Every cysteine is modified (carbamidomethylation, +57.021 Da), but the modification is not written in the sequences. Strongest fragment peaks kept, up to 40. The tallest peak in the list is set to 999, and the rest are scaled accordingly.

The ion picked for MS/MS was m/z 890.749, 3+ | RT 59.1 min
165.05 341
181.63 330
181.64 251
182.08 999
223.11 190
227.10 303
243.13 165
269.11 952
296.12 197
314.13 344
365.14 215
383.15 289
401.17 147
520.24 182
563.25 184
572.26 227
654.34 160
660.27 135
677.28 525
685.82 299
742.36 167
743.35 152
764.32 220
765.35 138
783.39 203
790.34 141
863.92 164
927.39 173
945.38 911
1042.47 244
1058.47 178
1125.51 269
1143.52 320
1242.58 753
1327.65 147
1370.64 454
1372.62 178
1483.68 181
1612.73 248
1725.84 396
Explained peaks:
* 182.08 = y1
* 227.10 = internal PE
* 243.13 = internal IE
* 269.11 = y2
* 296.12 = internal PES-18
* 314.13 = internal PES
* 401.17 = internal PESS
* 563.25 = b11-18^2
* 572.26 = b11^2
* 654.34 = b6
* 685.82 = b13^2
* 742.36 = b14^2
* 783.39 = b7
* 945.38 = y8
* 1042.47 = b10
* 1058.47 = y9
* 1125.51 = b11-18
* 1143.52 = b11
* 1242.58 = b12
* 1370.64 = b13
* 1725.84 = b16
Call: KAPEDIEGSDTVQIELPESSFESY
Reliability: probable
Elemental formula: C116H176N26O46; Explained intensity: 65%; Backbone bonds with an ion: 11 of 23; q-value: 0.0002; Species: Saccharomyces cerevisiae; Measured neutral mass: 2669.225 Da; Peptide ends: one end was not made by the enzyme; Residues the ladder does not order: K1-I6, G8-D10, P17-E22

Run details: The sample is from Saccharomyces cerevisiae. Recorded for this sample: strain: BY4741; material: isolated vacuoles; genotype: vps35 deletion; time: stationary phase. The protease here was trypsin. MS instrument: Orbitrap Eclipse | fragmentation: HCD.